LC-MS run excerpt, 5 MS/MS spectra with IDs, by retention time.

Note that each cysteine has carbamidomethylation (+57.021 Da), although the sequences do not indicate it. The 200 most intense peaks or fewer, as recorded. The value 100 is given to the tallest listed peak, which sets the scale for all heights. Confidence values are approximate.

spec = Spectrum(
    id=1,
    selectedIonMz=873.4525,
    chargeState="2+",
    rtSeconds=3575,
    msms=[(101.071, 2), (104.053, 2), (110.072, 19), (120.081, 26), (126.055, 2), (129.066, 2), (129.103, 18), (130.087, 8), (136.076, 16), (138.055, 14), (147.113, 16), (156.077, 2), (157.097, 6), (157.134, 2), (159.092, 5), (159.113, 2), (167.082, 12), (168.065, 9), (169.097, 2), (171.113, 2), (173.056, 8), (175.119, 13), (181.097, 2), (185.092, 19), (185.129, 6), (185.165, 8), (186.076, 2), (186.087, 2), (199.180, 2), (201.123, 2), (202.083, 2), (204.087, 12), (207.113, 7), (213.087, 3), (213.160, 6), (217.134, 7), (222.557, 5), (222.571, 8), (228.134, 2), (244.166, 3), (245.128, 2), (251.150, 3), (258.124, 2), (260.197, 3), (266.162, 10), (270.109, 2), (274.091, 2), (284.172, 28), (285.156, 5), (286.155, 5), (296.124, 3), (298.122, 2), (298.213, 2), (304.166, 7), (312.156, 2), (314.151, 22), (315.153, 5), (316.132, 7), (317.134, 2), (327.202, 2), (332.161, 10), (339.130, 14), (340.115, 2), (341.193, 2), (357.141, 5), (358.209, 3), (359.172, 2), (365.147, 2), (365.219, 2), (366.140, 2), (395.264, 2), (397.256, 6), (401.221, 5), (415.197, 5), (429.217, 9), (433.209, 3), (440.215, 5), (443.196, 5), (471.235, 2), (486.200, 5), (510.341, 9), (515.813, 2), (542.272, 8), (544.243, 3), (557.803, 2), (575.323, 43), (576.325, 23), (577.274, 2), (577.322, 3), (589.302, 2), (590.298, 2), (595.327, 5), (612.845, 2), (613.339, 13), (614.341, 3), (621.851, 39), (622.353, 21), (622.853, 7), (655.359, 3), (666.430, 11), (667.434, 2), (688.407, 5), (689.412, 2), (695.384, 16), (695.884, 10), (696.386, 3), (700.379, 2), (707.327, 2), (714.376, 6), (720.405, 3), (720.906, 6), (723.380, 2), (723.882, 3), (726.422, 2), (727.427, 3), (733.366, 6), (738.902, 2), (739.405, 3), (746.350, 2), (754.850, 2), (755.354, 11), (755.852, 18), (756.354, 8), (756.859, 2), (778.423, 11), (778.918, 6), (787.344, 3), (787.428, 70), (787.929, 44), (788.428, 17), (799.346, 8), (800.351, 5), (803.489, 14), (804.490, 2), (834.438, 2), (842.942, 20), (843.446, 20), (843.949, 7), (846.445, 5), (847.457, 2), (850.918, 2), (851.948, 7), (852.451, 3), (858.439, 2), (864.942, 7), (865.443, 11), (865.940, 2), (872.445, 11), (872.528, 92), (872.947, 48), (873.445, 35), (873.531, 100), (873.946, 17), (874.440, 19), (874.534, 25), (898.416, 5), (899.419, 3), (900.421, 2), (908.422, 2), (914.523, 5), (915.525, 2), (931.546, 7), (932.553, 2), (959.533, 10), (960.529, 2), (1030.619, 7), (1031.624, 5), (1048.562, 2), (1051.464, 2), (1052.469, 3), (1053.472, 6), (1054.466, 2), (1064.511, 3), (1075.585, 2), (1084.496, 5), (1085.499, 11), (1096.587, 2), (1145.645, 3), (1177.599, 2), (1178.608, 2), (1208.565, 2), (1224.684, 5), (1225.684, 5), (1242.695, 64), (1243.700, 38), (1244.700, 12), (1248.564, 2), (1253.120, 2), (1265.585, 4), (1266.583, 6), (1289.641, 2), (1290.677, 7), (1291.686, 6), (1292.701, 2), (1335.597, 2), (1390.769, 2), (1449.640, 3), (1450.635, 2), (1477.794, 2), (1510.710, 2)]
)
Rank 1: [+43.0058]-EPSFPDVQHGVLIHK
Confidence in the match: almost certain
Other candidates: none
Theoretical neutral mass: 1744.8897 Da
Residues whose order the peaks leave open: G10-V11
Peaks accounted for:
101.071	Q immonium
110.072	H immonium
120.081	F immonium
129.103	y1-H2O+
130.087	y1-NH3+
147.113	y1+
157.097	int. GV
167.082	int. PS-H2O
173.056	b1+
185.092	int. PS
185.165	int. VL-CO
213.087	int. PD
213.160	int. VL
217.134	int. FP-CO
228.134	int. VQ
245.128	int. FP
251.150	int. IH
266.162	y2-H2O+
270.109	b2+
284.172	y2+
312.156	int. PDV
314.151	int. PSF-H2O
315.153	int. PSF-H2O 13C
332.161	int. PSF
339.130	b3-H2O+
357.141	b3+
397.256	y3+
440.215	int. PDVQ
486.200	b4-H2O+
510.341	y4+
515.813	y9++
544.243	int. PSFPD
577.274	int. PDVQH
612.845	y11-H2O++
613.339	y11-NH3++
621.851	y11++
622.353	y11++ 13C
622.853	y11++ 13C2
666.430	y6+
667.434	y6+ 13C
695.384	y12++
695.884	y12++ 13C
696.386	y12++ 13C2
738.902	y13++
739.405	y13++ 13C
778.423	y14-H2O++
778.918	y14-H2O++ 13C
787.428	y14++
787.929	y14++ 13C
788.428	y14++ 13C2
803.489	y7+
804.490	y7+ 13C
864.942	prec-NH3++
865.443	prec-NH3++ 13C
865.940	prec-NH3++ 13C2
914.523	y8-NH3+
915.525	y8-NH3+ 13C
931.546	y8+
932.553	y8+ 13C
1030.619	y9+
1031.624	y9+ 13C
1145.645	y10+
1224.684	y11-H2O+
1225.684	y11-H2O+ 13C
1242.695	y11+
1243.700	y11+ 13C
1244.700	y11+ 13C2

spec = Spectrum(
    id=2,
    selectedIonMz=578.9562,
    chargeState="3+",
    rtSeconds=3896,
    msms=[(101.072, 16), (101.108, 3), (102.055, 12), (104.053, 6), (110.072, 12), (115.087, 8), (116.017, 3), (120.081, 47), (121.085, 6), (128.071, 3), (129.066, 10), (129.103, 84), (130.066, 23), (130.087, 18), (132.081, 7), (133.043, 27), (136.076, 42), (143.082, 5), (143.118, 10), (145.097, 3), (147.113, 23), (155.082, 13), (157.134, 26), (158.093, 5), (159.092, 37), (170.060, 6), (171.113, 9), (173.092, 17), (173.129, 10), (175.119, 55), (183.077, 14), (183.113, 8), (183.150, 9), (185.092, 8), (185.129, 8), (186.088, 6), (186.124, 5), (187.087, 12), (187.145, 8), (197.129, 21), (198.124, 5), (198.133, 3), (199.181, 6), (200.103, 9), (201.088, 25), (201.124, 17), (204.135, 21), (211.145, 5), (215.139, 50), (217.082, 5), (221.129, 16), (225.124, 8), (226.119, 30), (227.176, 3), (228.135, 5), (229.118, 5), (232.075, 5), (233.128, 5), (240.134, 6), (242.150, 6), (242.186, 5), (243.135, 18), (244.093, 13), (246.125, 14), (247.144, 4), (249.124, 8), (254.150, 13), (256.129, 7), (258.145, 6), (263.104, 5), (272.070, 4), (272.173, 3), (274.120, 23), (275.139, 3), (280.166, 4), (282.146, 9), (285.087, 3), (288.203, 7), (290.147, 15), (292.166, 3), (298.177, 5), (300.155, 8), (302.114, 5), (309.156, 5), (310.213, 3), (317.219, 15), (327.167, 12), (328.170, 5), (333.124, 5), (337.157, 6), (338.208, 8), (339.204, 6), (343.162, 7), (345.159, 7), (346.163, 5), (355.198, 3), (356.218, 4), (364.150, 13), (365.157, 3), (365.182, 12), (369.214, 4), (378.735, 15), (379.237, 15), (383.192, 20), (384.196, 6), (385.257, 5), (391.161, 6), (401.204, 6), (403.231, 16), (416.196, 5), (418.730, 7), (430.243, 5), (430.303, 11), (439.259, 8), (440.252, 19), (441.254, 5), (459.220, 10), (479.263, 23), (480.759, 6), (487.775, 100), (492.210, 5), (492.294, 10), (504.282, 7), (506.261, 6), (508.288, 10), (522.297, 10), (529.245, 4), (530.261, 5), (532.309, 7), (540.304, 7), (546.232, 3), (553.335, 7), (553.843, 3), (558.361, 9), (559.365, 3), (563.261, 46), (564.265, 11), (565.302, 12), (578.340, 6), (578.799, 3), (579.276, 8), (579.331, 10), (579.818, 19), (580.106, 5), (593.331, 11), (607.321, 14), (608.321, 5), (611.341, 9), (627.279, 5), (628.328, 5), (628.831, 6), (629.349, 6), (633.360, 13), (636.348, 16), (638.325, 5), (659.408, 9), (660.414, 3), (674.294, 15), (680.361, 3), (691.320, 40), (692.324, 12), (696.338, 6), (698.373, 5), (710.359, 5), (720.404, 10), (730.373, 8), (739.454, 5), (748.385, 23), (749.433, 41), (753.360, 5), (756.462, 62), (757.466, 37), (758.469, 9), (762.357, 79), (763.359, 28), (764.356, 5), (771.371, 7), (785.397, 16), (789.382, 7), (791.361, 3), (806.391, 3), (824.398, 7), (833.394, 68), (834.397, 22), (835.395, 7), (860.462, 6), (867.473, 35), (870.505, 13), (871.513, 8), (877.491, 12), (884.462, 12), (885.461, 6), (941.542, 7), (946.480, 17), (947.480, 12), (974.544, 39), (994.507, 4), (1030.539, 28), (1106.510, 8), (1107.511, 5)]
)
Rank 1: EILTTACLAAQCIDR
Confidence in the match: almost certain
Other candidates: none
Theoretical neutral mass: 1733.8440 Da
Residues whose order the peaks leave open: E1-I2, T4-A6
Peaks accounted for:
101.072	Q immonium
102.055	a1+
133.043	C(cam) immonium
158.093	y1-NH3+
175.119	y1+
215.139	a2+
225.124	b2-H2O+
243.135	b2+
290.147	y2+
333.124	int. TAC
337.157	y5-H2O++
338.208	b3-H2O+
345.159	int. ACL
356.218	b3+
403.231	y3+
416.196	int. ACLA
439.259	b4-H2O+
540.304	b5-H2O+
546.232	y4-NH3+
563.261	y4+
564.265	y4+ 13C
611.341	b6-H2O+
629.349	b6+
674.294	y5-NH3+
691.320	y5+
692.324	y5+ 13C
762.357	y6+
763.359	y6+ 13C
764.356	y6+ 13C2
771.371	b7-H2O+
789.382	b7+
833.394	y7+
834.397	y7+ 13C
835.395	y7+ 13C2
884.462	b8-H2O+
885.461	b8-H2O+ 13C
946.480	y8+
947.480	y8+ 13C
1106.510	y9+
1107.511	y9+ 13C
Probable co-eluting peptide: EAVTFDQANPTQILGK, 3+, precursor 577.97. Ions: y1+ 147.113, b2+ 201.088, y2+ 204.135, b3+ 300.155, y3+ 317.219, b4+ 401.204, y4+ 430.303, y5+ 558.361, y6+ 659.408, y7+ 756.462, b7+ 791.361, y8+ 870.505, y9+ 941.542

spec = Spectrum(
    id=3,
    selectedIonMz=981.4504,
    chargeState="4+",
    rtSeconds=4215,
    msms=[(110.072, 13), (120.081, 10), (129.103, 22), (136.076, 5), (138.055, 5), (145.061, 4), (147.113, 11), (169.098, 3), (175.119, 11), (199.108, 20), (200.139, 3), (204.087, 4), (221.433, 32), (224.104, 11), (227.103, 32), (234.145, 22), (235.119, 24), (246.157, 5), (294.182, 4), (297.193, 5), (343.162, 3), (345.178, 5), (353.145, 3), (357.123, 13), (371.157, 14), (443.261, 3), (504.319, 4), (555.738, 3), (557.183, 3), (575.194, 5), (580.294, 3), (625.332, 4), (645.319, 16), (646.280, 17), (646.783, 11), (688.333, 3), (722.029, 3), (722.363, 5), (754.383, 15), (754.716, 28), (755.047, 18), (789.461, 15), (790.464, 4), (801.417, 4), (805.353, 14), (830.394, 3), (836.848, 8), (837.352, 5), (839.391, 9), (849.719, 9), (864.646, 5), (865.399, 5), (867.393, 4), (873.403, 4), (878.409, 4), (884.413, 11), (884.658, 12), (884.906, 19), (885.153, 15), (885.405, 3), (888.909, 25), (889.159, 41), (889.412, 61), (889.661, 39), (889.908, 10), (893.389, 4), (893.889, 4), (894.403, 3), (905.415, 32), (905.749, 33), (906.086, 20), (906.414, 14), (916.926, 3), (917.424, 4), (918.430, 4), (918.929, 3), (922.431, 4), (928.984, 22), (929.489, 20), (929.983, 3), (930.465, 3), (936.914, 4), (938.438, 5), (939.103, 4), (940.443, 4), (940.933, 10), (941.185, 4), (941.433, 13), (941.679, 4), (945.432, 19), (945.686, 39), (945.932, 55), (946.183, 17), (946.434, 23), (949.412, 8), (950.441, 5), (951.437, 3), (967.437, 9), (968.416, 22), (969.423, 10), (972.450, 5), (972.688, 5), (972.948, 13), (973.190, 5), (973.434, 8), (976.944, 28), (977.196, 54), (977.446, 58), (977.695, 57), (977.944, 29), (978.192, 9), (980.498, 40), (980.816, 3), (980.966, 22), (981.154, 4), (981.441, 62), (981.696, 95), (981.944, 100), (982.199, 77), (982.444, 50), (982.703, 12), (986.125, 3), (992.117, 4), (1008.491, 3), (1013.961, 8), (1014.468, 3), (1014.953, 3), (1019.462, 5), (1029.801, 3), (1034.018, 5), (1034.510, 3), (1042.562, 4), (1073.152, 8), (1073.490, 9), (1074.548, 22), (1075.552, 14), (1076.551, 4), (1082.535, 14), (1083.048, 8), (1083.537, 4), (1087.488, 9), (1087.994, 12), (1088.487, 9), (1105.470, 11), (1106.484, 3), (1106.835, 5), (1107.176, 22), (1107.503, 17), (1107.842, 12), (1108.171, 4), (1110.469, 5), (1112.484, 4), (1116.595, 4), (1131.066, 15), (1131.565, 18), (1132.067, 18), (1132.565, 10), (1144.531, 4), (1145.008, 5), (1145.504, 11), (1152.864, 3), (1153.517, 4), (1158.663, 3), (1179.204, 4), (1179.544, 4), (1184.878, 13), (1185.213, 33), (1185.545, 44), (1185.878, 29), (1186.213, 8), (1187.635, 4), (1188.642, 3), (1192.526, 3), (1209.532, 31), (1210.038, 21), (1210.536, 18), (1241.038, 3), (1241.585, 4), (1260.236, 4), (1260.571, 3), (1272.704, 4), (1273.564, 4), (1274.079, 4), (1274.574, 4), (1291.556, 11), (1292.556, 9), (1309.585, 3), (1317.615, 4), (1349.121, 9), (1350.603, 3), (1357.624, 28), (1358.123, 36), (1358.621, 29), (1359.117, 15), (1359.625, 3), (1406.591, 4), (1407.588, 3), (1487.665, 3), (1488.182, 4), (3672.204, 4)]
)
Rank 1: GSPEPHTMICVPAKEDFLQLHEDWHYCGPQESK
Confidence in the match: almost certain
Other candidates: none
Theoretical neutral mass: 3921.7549 Da
Residues whose order the peaks leave open: G1-S2, P3-E4, P5-H6, M8-I9, P12-A13, K14-E15, L18-Q19, H21-E22, P29-E31
Peaks accounted for:
110.072	H immonium
120.081	F immonium
129.103	y1-H2O+
136.076	Y immonium
145.061	b2+
147.113	y1+
224.104	b3-H2O+
234.145	y2+
297.193	int. PAK
343.162	a4+
345.178	y3-H2O+
353.145	b4-H2O+
371.157	b4+
555.738	b10++
580.294	int. PHTMI
645.319	y6+
646.280	y10++
646.783	y10++ 13C
688.333	int. PAKEDF
805.353	y7+
836.848	y13++
837.352	y13++ 13C
893.389	y14++
893.889	y14++ 13C
905.415	y22+++
905.749	y22+++ 13C
906.086	y22+++ 13C2
906.414	y22+++ 13C3
938.438	y23+++
945.432	y31++++
945.686	y31++++ 13C
945.932	y31++++ 13C2
946.183	y31++++ 13C3
950.441	b9+
951.437	b9+ 13C
968.416	y8+
969.423	y8+ 13C
976.944	prec-H2O++++
977.196	prec-NH3++++
977.446	prec-NH3++++ 13C
977.695	prec-NH3++++ 13C2
977.944	prec-NH3++++ 13C3
981.441	prec++++
981.696	prec++++ 13C
981.944	prec++++ 13C2
982.199	prec++++ 13C3
1013.961	y16++
1014.468	y16++ 13C
1073.152	y26+++
1073.490	y26+++ 13C
1087.488	y17++
1087.994	y17++ 13C
1088.487	y17++ 13C2
1105.470	y9+
1106.835	y27+++
1110.469	b10+
1112.484	b28+++
1145.008	y18++
1145.504	y18++ 13C
1184.878	y29+++
1185.213	y29+++ 13C
1185.545	y29+++ 13C2
1185.878	y29+++ 13C3
1209.532	b11+
1210.536	b11+ 13C
1260.236	y31+++
1260.571	y31+++ 13C
1273.564	y20++
1291.556	y10+
1292.556	y10+ 13C
1349.121	y22-NH3++
1357.624	y22++
1358.123	y22++ 13C
1358.621	y22++ 13C2
1359.117	y22++ 13C3
1406.591	y11+
1407.588	y11+ 13C

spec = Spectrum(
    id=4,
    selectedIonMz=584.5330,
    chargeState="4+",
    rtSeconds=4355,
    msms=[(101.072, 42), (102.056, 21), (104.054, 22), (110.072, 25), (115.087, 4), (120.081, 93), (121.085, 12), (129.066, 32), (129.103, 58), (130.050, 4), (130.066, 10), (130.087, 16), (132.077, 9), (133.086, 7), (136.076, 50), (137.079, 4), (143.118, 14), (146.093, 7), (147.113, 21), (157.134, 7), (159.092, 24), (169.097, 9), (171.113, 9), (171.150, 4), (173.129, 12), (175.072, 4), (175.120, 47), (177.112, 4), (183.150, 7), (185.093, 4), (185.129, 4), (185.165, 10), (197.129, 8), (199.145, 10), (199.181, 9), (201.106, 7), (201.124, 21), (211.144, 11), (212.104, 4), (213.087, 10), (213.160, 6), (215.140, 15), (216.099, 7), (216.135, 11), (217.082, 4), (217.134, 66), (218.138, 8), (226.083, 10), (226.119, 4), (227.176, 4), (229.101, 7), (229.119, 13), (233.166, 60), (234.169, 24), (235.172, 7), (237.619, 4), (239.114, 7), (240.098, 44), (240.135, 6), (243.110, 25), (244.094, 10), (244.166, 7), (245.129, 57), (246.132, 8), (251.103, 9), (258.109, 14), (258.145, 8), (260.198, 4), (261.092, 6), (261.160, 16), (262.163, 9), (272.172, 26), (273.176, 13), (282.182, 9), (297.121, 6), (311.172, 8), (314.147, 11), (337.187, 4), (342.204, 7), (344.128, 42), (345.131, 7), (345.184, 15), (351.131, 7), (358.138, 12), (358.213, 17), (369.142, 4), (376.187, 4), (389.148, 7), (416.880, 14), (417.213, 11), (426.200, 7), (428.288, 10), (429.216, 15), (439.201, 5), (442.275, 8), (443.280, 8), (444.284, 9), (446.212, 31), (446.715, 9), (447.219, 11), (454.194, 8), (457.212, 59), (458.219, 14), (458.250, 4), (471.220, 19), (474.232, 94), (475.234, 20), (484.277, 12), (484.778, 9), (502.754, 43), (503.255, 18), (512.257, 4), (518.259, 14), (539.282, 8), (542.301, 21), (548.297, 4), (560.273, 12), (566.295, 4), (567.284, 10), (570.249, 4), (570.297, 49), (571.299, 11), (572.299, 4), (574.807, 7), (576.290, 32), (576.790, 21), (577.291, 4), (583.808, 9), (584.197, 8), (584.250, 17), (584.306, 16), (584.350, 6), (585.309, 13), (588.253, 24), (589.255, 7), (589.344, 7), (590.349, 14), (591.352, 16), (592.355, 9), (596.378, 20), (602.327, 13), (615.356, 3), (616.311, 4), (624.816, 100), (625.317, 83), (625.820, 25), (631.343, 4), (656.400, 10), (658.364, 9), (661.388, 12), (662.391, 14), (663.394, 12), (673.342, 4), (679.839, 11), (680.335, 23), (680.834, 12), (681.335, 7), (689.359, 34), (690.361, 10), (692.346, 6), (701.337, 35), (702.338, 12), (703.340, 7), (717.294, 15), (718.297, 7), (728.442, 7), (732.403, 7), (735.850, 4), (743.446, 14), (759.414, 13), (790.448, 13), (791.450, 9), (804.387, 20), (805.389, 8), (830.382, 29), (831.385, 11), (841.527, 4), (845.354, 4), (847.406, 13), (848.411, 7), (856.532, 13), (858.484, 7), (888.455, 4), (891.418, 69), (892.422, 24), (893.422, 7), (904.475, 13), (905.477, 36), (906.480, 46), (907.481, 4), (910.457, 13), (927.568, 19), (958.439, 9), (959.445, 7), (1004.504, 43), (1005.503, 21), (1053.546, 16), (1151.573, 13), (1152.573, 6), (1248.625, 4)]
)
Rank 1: IPMDIMEQQPFLSDSKPSDR isolated at M+1
Confidence in the match: highly likely
Other candidates: none
Theoretical neutral mass: 2333.1032 Da
Residues whose order the peaks leave open: I1-P2, M3-D4, P17-D19
Peaks accounted for:
101.072	Q immonium
102.056	E immonium
104.054	M immonium
120.081	F immonium
121.085	F immonium 13C
175.120	y1+
183.150	a2+
211.144	b2+
237.619	y4++
344.128	int. PMD
345.131	int. PMD 13C
345.184	y6++
358.213	int. PFL
389.148	int. MEQ
416.880	y11+++
417.213	y11+++ 13C
429.216	a4+
439.201	b4-H2O+
446.212	y8++
446.715	y8++ 13C
457.212	b4+
458.219	b4+ 13C
474.232	y4+
475.234	y4+ 13C
502.754	y9++
503.255	y9++ 13C
542.301	a5+
560.273	int. PFLSD
567.284	y10-H2O++
570.297	b5+
571.299	b5+ 13C
572.299	b5+ 13C2
576.290	y10++
576.790	y10++ 13C
577.291	y10++ 13C2
588.253	int. PMDIM
589.255	int. PMDIM 13C
602.327	y5+
624.816	y11++
625.317	y11++ 13C
625.820	y11++ 13C2
673.342	a6+
679.839	y12-H2O++
680.335	y12-NH3++
680.834	y12-NH3++ 13C
681.335	y12-NH3++ 13C2
689.359	y6+
690.361	y6+ 13C
701.337	b6+
702.338	b6+ 13C
703.340	b6+ 13C2
717.294	int. PMDIME
718.297	int. PMDIME 13C
804.387	y7+
805.389	y7+ 13C
830.382	b7+
831.385	b7+ 13C
891.418	y8+
892.422	y8+ 13C
893.422	y8+ 13C2
958.439	b8+
959.445	b8+ 13C
1004.504	y9+
1005.503	y9+ 13C
1151.573	y10+
1152.573	y10+ 13C
1248.625	y11+

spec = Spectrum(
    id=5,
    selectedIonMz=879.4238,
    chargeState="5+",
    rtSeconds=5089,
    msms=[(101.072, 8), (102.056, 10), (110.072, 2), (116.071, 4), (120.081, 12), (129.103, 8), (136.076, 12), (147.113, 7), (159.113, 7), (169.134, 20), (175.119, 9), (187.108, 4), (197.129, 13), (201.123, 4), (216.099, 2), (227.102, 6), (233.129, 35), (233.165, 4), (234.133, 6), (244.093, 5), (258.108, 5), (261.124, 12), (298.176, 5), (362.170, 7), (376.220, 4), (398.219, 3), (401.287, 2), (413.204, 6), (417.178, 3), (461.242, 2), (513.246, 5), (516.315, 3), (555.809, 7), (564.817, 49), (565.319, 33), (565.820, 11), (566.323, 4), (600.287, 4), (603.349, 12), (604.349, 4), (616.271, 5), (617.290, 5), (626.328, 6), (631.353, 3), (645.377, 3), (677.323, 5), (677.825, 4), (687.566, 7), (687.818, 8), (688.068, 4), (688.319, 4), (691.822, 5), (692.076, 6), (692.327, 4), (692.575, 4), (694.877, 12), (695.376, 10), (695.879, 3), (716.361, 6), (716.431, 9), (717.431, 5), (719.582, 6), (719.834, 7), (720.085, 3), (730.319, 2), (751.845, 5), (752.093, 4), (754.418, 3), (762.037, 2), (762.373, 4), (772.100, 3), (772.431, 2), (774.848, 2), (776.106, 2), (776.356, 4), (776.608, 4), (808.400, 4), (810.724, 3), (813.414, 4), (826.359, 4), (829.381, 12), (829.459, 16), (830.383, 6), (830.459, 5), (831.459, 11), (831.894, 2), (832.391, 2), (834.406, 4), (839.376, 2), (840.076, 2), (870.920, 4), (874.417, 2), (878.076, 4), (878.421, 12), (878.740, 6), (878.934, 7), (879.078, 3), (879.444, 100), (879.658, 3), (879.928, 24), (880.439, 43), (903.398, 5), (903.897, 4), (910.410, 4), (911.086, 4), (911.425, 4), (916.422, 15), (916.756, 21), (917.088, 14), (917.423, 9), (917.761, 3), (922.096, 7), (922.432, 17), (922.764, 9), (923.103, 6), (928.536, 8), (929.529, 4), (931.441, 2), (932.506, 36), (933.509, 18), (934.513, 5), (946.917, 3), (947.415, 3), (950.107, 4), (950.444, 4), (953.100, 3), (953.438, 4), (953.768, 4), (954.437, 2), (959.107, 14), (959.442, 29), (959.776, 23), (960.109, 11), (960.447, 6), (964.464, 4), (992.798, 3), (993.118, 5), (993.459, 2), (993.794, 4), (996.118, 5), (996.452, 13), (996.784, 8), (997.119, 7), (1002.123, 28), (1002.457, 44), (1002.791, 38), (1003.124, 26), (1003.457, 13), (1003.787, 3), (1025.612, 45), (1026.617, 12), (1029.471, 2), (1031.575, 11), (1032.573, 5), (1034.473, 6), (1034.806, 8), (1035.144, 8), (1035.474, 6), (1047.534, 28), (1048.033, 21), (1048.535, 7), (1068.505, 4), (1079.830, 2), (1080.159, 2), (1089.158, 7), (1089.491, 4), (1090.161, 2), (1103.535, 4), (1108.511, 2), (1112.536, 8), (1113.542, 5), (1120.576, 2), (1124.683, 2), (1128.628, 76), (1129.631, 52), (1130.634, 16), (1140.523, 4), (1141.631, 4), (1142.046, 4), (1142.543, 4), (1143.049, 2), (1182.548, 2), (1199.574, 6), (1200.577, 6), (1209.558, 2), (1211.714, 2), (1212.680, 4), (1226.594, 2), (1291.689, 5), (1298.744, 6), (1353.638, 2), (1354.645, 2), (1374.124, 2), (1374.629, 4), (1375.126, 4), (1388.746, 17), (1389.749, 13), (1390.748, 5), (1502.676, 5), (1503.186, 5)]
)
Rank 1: FLDHIKNEDSPGPPVGSHHAFFSDDQEPYPVTDISDLIR isolated at M+1
Confidence in the match: highly likely
Other candidates: none
Theoretical neutral mass: 4391.0771 Da
Residues whose order the peaks leave open: F1-H4, N7-D9, P11-G12, P13-H18, H19-F21, S23-D25
Peaks accounted for:
101.072	Q immonium
102.056	E immonium
110.072	H immonium
120.081	F immonium
136.076	Y immonium
169.134	int. PV-CO
175.119	y1+
197.129	int. PV
201.123	int. VT
216.099	int. NE-CO
227.102	int. EP
233.129	int. PY-CO
233.165	a2+
234.133	int. PY-CO 13C
244.093	int. NE
258.108	int. QE
261.124	int. PY
298.176	int. PVT
401.287	y3+
413.204	int. PVTD
461.242	int. YPVT
513.246	b4+
516.315	y4+
555.809	y10-H2O++
564.817	y10++
565.319	y10++ 13C
565.820	y10++ 13C2
566.323	y10++ 13C3
600.287	b10++
603.349	y5+
604.349	y5+ 13C
626.328	b5+
677.323	b12++
677.825	b12++ 13C
694.877	y12++
695.376	y12++ 13C
695.879	y12++ 13C2
716.431	y6+
717.431	y6+ 13C
754.418	b6+
810.724	b22+++
831.459	y7+
916.422	b25+++
916.756	b25+++ 13C
917.088	b25+++ 13C2
917.423	b25+++ 13C3
932.506	y8+
933.509	y8+ 13C
934.513	y8+ 13C2
959.107	b26+++
959.442	b26+++ 13C
959.776	b26+++ 13C2
960.109	b26+++ 13C3
964.464	b18++
1002.123	b27+++
1002.457	b27+++ 13C
1002.791	b27+++ 13C2
1003.124	b27+++ 13C3
1031.575	y9+
1032.573	y9+ 13C
1034.473	b28+++
1034.806	b28+++ 13C
1035.144	b28+++ 13C2
1035.474	b28+++ 13C3
1112.536	b9+
1113.542	b9+ 13C
1128.628	y10+
1129.631	y10+ 13C
1130.634	y10+ 13C2
1142.046	b21++
1142.543	b21++ 13C
1143.049	b21++ 13C2
1182.548	b10-NH3+
1199.574	b10+
1200.577	b10+ 13C
1291.689	y11+
1353.638	b12+
1354.645	b12+ 13C
1374.124	b25++
1374.629	b25++ 13C
1375.126	b25++ 13C2
1388.746	y12+
1389.749	y12+ 13C
1390.748	y12+ 13C2
1502.676	b27++
1503.186	b27++ 13C

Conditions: The sample comes from Homo sapiens. Conditions of this sample: material: kidney tissue; method: LC-MS/MS, Q Exactive HF. The proteins were cleaved with trypsin. Ions fragmented via HCD.